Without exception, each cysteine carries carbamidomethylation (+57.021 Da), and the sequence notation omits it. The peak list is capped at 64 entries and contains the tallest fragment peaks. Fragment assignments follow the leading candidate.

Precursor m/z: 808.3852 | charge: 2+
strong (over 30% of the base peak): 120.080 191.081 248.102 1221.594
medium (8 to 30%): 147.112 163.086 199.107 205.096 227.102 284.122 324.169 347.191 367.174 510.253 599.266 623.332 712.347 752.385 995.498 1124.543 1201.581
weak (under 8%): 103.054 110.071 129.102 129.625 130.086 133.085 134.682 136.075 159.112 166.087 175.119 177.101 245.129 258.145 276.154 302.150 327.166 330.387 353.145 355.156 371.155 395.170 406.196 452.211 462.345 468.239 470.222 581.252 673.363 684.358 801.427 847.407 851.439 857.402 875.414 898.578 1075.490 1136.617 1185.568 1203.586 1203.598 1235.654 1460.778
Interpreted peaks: 120.080 [immonium F] | 129.102 [y1-H2O] | 130.086 [y1-NH3] | 136.075 [immonium Y] | 147.112 [y1] | 163.086 [a1] | 177.101 [GF-CO internal] | 191.081 [b1] | 199.107 [PE-CO internal] | 205.096 [GF internal] | 227.102 [PE internal] | 245.129 [FP internal] | 248.102 [b2] | 258.145 [y2-H2O] | 276.154 [y2] | 284.122 [PEG internal] | 302.150 [GFP internal] | 347.191 [y3] | 367.174 [a3] | 371.155 [PEGS internal] | 395.170 [b3] | 406.196 [ELY internal] | 470.222 [PEGSV internal] | 510.253 [y4] | 599.266 [PEGSVE internal] | 623.332 [y5] | 752.385 [y6] | 851.439 [y7] | 995.498 [y9] | 1124.543 [y10] | 1203.586 [y11-H2O] | 1221.594 [y11]
Call: [Carbamyl]-FGFPEGSVELYAEK (prob. 90%)
Modified residues: carbamylation on the N-terminus
Precursor mass error: -0.5 ppm
Explained intensity: 85%
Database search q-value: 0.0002
From protein: Small ribosomal subunit protein uS3 (RPS3, P23396)
Location: 77-90
Measured neutral mass: 1614.756 Da

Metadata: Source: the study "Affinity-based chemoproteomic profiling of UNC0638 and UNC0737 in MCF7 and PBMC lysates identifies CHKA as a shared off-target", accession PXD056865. This sample is of Homo sapiens origin. Digestion of the proteins employed trypsin. Instrument used: Q Exactive. Note that fragments of known charge are reported as if singly charged.